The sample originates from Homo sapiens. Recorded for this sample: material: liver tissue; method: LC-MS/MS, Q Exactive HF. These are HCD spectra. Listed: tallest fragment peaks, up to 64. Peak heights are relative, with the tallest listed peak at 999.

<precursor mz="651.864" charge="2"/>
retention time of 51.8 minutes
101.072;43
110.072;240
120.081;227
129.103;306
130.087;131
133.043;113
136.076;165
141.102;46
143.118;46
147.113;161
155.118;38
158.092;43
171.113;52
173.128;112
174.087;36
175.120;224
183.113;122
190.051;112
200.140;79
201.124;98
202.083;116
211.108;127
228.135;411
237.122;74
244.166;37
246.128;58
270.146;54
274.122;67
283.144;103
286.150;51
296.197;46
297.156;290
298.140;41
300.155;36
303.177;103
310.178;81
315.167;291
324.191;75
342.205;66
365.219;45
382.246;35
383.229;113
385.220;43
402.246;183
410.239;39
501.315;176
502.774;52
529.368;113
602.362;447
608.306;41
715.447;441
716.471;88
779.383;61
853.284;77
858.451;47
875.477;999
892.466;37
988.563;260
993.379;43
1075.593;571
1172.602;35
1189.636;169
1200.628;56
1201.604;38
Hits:
1. INSLC(cam)LTVVQR (confidence 99%)
Share of listed intensity explained: 67%
Bonds covered: 10 of 10
Identified fragments: 875.477: y7; 1075.593: y9; 602.362: y5; 715.447: y6; 228.135: b2; 315.167: b3; 297.156: b3-H2O; 988.563: y8; 175.120: y1; 402.246: y3; 501.315: y4; 1189.636: y10; 211.108: b2-NH3; 183.113: SL-H2O internal; 202.083: NS internal; 133.043: imm C(cam); 173.128: SL-CO internal; 303.177: y2; 201.124: SL internal; 200.140: a2; 274.122: LC(cam) internal; 246.128: LC(cam)-CO internal; 286.150: y2-NH3; 858.451: y7-NH3; 101.072: imm Q; 385.220: y3-NH3; 158.092: y1-NH3; 298.140: b3-NH3; 410.239: b4-H2O; 174.087: NS-CO internal; 1172.602: y10-NH3